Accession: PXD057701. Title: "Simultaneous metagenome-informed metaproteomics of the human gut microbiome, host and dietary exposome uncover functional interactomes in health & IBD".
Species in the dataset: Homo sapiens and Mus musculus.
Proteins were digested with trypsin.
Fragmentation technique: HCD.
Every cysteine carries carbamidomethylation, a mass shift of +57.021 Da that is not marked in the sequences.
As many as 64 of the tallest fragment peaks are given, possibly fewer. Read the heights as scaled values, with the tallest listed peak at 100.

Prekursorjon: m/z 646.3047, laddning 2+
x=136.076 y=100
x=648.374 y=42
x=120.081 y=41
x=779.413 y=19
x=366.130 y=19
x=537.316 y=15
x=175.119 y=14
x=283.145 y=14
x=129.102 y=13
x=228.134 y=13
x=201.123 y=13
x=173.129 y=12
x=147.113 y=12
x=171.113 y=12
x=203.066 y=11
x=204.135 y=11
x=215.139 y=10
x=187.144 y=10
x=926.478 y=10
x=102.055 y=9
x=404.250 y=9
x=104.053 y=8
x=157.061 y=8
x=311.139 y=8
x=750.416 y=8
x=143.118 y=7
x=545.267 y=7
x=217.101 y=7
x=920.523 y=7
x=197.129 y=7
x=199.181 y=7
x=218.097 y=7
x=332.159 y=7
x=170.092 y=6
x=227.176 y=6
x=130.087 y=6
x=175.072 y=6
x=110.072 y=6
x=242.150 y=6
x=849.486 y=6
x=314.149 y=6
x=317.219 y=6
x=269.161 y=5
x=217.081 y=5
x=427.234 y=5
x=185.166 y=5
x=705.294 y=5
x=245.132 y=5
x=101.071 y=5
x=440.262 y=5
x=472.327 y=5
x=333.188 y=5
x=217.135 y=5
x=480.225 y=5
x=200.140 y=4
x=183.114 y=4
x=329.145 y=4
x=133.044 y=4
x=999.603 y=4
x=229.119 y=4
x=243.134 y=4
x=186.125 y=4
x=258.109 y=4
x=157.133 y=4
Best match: SDYFMPFSIGK [very strong]
PTMs: none; Elemental formula: C61H86N12O17S; Precursor error: -0.5 ppm; Matched intensity: 61%; Cleavages seen: 8 of 10; Protein match: Cytochrome P450 2C55 (Cyp2c55, Q9D816); Neutral mass: 1290.595 Da; Stretches of unproven order: S1-D2, P6-F7
Peak labels:
x=136.076 y=100 (Y immonium)
x=648.374 y=42 (y6)
x=120.081 y=41 (F immonium)
x=779.413 y=19 (y7)
x=366.130 y=19 (b3)
x=537.316 y=15 (unknown)
x=175.119 y=14 (unknown)
x=283.145 y=14 (int YF-CO)
x=129.102 y=13 (y1-H2O)
x=228.134 y=13 (unknown)
x=201.123 y=13 (int SI)
x=173.129 y=12 (int SI-CO)
x=147.113 y=12 (y1)
x=171.113 y=12 (int IG)
x=203.066 y=11 (b2)
x=204.135 y=11 (y2)
x=215.139 y=10 (unknown)
x=187.144 y=10 (unknown)
x=926.478 y=10 (y8)
x=102.055 y=9 (unknown)
x=404.250 y=9 (y4)
x=104.053 y=8 (M immonium)
x=157.061 y=8 (unknown)
x=311.139 y=8 (int YF)
x=750.416 y=8 (unknown)
x=143.118 y=7 (int IG-CO)
x=545.267 y=7 (unknown)
x=217.101 y=7 (unknown)
x=920.523 y=7 (unknown)
x=197.129 y=7 (unknown)
x=199.181 y=7 (unknown)
x=218.097 y=7 (unknown)
x=332.159 y=7 (int PFS)
x=170.092 y=6 (unknown)
x=227.176 y=6 (unknown)
x=130.087 y=6 (y1-NH3)
x=175.072 y=6 (a2)
x=110.072 y=6 (unknown)
x=242.150 y=6 (unknown)
x=849.486 y=6 (unknown)
x=314.149 y=6 (int PFS-H2O)
x=317.219 y=6 (y3)
x=269.161 y=5 (unknown)
x=217.081 y=5 (unknown)
x=427.234 y=5 (unknown)
x=185.166 y=5 (unknown)
x=705.294 y=5 (unknown)
x=245.132 y=5 (unknown)
x=101.071 y=5 (unknown)
x=440.262 y=5 (unknown)
x=472.327 y=5 (unknown)
x=333.188 y=5 (unknown)
x=217.135 y=5 (unknown)
x=480.225 y=5 (unknown)
x=200.140 y=4 (unknown)
x=183.114 y=4 (int SI-H2O)
x=329.145 y=4 (unknown)
x=133.044 y=4 (unknown)
x=999.603 y=4 (unknown)
x=229.119 y=4 (unknown)
x=243.134 y=4 (unknown)
x=186.125 y=4 (y2-H2O)
x=258.109 y=4 (unknown)
x=157.133 y=4 (unknown)